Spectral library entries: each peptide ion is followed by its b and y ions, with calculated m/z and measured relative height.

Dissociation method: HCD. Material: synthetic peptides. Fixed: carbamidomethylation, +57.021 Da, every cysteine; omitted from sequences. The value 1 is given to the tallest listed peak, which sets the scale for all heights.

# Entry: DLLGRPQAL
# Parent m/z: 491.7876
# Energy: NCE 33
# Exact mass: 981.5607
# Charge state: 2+
# ProductMz height Annotation
132.10 0.070 y1
203.14 0.040 y2
229.12 0.300 b2
428.25 0.070 y4
555.32 0.040 b5
584.35 0.030 y5
641.37 0.880 y6
754.46 1.000 y7
780.44 0.050 b7
851.47 0.030 b8
END

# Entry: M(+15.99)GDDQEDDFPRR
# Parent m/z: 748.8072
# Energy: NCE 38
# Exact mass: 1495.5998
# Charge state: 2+
# ProductMz height Annotation
175.12 0.860 y1
205.06 0.140 b2
320.09 0.100 b3
403.20 0.110 y6++
428.27 0.140 y3
435.12 0.120 b4
531.75 0.660 y8++
575.34 1.000 y4
589.27 0.430 y9++
675.29 0.250 y11++
690.37 0.210 y5
805.40 0.100 y6
END

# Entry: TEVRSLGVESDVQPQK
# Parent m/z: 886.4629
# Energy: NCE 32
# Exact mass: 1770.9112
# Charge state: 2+
# ProductMz height Annotation
147.11 0.062 y1
231.10 0.062 b2
275.17 0.062 y2
372.22 1.000 y3
486.27 0.083 b4
500.28 0.021 y4
587.29 0.083 b11++
599.35 0.104 y5
743.40 0.021 b7
771.42 0.188 y14++
842.47 0.104 b8
971.52 0.104 b9
1058.55 0.021 b10
1173.57 0.521 b11
1272.64 0.208 b12
1286.66 0.021 y12
1400.70 0.875 b13
END

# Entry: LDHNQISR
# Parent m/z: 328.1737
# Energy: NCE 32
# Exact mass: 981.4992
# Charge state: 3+
# ProductMz height Annotation
175.12 0.470 y1
229.12 0.010 b2
240.61 0.020 b4++
262.15 1.000 y2
366.18 0.130 b3
375.24 0.300 y3
377.70 0.180 y6++
435.21 0.200 y7++
480.22 0.110 b4
503.29 0.190 y4
608.28 0.050 b5
617.34 0.580 y5
END

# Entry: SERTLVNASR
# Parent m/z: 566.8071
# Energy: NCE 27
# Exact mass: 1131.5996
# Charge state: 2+
# ProductMz height Annotation
175.12 0.417 y1
217.08 0.115 b2
262.15 0.021 y2
333.19 0.021 y3
373.18 0.240 b3
400.72 0.031 b7++
436.24 0.062 b8++
447.23 0.177 y4
458.77 1.000 y8++
474.23 0.062 b4
546.30 0.260 y5
587.31 0.031 b5
659.38 0.188 y6
686.38 0.177 b6
760.43 0.385 y7
800.43 0.104 b7
871.46 0.115 b8
958.50 0.302 b9
END

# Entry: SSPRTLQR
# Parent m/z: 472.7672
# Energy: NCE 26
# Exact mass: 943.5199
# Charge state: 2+
# ProductMz height Annotation
175.07 0.367 b2
175.12 1.000 y1
303.18 0.067 y2
385.74 0.467 y6++
416.26 0.050 y3
428.23 0.133 b4
429.25 0.067 y7++
517.31 0.183 y4
529.27 0.050 b5
642.36 0.167 b6
770.42 0.917 b7
END

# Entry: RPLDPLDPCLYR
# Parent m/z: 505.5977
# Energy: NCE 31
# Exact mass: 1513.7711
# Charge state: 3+
# ProductMz height Annotation
175.12 0.070 y1
241.64 0.020 b4++
254.16 0.030 b2
290.17 0.110 b5++
306.15 0.020 y4++
338.18 0.070 y2
346.71 0.010 b6++
354.68 0.870 y5++
367.25 0.070 b3
404.22 0.040 b7++
412.19 0.060 y6++
451.27 0.190 y3
482.27 0.830 b4
579.32 0.550 b5
611.30 0.320 y4
692.41 0.140 b6
708.35 1.000 y5
807.44 0.420 b7
823.38 0.190 y6
END

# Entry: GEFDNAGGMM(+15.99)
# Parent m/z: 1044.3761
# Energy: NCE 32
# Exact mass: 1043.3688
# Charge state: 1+
# ProductMz height Annotation
166.05 1.000 y1
187.07 0.160 b2
297.09 0.470 y2
334.14 0.090 b3
354.12 0.230 y3
411.14 0.430 y4
449.17 0.080 b4
482.17 0.300 y5
596.22 0.070 y6
634.25 0.210 b6
691.27 0.050 b7
748.29 0.080 b8
858.31 0.040 y8
END

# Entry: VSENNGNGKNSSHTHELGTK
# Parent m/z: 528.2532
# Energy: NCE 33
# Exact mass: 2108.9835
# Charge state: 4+
# ProductMz height Annotation
147.11 0.210 y1
187.11 0.280 b2
248.16 0.040 y2
305.18 0.210 y3
342.69 0.030 y6++
393.21 0.080 y7++
418.27 0.210 y4
461.74 0.110 y8++
465.90 0.030 y13+++
505.26 0.080 y9++
522.93 0.100 y15+++
547.31 0.120 y5
548.77 0.110 y10++
560.94 0.090 y16+++
598.95 0.500 y17+++
602.61 0.040 b17+++
605.79 0.240 y11++
641.97 0.300 y18+++
669.84 0.080 y12++
670.98 1.000 y19+++
684.37 0.210 y6
698.35 0.270 y13++
755.37 0.160 y14++
783.88 0.390 y15++
785.42 0.270 y7
840.91 0.320 y16++
897.93 0.350 y17++
903.41 0.050 b17++
922.47 0.080 y8
1009.51 0.030 y9
1096.54 0.030 y10
1210.58 0.090 y11
END

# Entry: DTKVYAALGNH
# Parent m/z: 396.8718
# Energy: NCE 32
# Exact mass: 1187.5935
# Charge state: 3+
# ProductMz height Annotation
156.08 1.000 y1
217.08 0.040 b2
220.62 0.060 y4++
270.12 0.130 y2
327.14 0.540 y3
339.68 0.020 b6++
345.18 0.060 b3
440.23 0.400 y4
444.25 0.190 b4
511.26 0.190 y5
582.30 0.050 y6
607.31 0.140 b5
678.35 0.120 b6
745.36 0.020 y7
749.38 0.050 b7
END

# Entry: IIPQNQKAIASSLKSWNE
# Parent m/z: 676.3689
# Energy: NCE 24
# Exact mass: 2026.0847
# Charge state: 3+
# ProductMz height Annotation
148.06 0.076 y1
227.18 0.258 b2
262.10 0.030 y2
447.26 0.015 b8++
539.32 0.015 b10++
663.31 0.030 y5
667.36 0.030 y12++
776.39 0.030 y6
788.41 0.030 y14++
852.44 0.015 y15++
863.43 0.030 y7
900.97 1.000 y16++
940.52 0.030 b17++
950.46 0.061 y8
1021.49 0.061 y9
END